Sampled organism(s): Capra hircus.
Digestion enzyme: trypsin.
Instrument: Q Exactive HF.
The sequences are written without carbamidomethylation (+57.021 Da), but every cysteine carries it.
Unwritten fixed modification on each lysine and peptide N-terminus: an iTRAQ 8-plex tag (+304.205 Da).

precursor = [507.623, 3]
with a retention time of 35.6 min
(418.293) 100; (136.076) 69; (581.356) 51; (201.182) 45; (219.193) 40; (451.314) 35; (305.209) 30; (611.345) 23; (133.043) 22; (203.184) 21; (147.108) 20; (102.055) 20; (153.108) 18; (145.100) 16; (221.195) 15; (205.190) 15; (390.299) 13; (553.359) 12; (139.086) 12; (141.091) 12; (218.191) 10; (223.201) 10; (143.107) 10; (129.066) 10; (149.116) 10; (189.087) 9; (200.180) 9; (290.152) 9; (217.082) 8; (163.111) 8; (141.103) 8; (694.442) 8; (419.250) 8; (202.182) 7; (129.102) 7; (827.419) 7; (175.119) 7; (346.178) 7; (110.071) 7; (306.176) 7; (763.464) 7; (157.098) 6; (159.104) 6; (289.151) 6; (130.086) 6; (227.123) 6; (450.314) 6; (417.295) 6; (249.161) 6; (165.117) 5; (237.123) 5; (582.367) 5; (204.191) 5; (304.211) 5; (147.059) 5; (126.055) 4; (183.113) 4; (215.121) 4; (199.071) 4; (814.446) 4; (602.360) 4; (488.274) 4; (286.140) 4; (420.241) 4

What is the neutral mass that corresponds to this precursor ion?
With 1.00728 as the proton mass, (m/z − 1.00728) × 3 = 1519.847 Da.

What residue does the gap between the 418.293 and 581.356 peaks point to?
The distance between the peaks is 163.063, which fits the residue mass of tyrosine (Y), 163.063.

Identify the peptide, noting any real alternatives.
IYLSECK
Assignment confidence: 95%
Other possibilities: nothing close

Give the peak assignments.
y1 (451.314) | y2 (611.345) | y2^2 (306.176) | y4 (827.419) | b1 (418.293) | b2 (581.356) | b3 (694.442) | b4-H2O (763.464) | a1 (390.299) | a2 (553.359) | E immonium (102.055) | C(cam) immonium (133.043) | Y immonium (136.076) | whole tag (305.209)

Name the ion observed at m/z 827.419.
That peak, m/z 827.419, is y4: the last 4 residues (SECK), charge 1+.